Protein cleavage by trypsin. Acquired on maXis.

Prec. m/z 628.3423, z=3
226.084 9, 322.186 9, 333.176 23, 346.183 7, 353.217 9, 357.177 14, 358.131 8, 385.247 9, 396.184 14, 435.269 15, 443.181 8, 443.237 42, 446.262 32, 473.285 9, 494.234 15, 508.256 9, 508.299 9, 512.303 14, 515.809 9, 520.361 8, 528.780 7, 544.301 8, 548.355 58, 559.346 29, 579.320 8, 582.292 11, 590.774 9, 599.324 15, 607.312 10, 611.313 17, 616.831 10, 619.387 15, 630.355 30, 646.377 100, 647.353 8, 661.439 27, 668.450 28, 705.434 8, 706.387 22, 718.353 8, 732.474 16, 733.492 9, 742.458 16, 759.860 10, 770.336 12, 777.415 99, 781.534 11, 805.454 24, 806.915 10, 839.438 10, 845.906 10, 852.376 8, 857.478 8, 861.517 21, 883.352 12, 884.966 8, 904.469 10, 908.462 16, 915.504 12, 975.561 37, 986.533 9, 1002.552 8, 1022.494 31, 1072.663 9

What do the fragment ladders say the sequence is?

For the precursor at m/z 628.3423 in charge state 3+, the neutral mass is 1882.005 Da.

y ions read from the C-terminal end; the starting point is water plus a proton (19.018):
y ion 333.176: +314.158 = a gap that may be K + W (this step gives no order)
y ion 446.262: +113.086 = L/I
y ion 559.346: +113.084 = L/I
y ion 646.377: +87.031 = S
y ion 777.415: +131.038 = M
y ion 908.462: +131.047 = M
y ion 1022.494: +114.032 = N
The whole peptide (MH+) lies 860.52 above the last y ion, matching an unresolved gap

Stepping through the b ions from the N-terminus, beginning from a proton (1.007):
b ion 322.186: +321.179 = an unresolved gap
b ion 435.269: +113.083 = L/I
b ion 548.355: +113.086 = L/I
b ion 661.439: +113.084 = L/I
b ion 732.474: +71.035 = A
b ion 861.517: +129.043 = E
b ion 975.561: +114.044 = N

The steps fix <gap 321.179>LLLAENMMSLL<gap 314.158>, where a mass stands for residues that they leave open. Mass does not tell L from I, so L stands for either.

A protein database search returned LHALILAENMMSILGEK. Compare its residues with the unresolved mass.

321.179 = LHA (calculated 321.180)
314.158 = GEK (calculated 314.159)
The whole peptide comes to 1882.006 Da, against 1882.005 measured.

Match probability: 99%
Labelled peaks: 333.18: y3 | 446.26: y4 | 559.35: y5 | 646.38: y6 | 777.42: y7 | 908.46: y8 | 1022.49: y9 | 322.19: b3 | 435.27: b4 | 548.36: b5 | 661.44: b6 | 732.47: b7 | 861.52: b8 | 975.56: b9 | 520.36: a5